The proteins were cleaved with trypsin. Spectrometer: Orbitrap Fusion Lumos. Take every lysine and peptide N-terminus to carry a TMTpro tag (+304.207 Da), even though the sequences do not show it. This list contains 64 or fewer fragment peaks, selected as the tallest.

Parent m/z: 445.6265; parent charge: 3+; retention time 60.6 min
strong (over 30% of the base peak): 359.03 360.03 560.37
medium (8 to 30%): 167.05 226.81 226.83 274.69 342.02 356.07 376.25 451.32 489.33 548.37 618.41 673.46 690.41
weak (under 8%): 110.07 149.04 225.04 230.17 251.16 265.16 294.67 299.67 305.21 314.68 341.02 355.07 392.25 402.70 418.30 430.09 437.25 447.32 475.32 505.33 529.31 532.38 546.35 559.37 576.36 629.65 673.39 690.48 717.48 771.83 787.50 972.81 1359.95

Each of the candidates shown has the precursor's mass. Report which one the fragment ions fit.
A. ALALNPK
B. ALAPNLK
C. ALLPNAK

A, namely ALALNPK.

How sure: confident, 98%
Assigned peaks: y2^2 = 274.69; cleaved tag = 305.21; b1 = 376.25; y1 = 451.32; b2 = 489.33; a3 = 532.38; y2 = 548.37; b3 = 560.37; b4 = 673.46; b5 = 787.50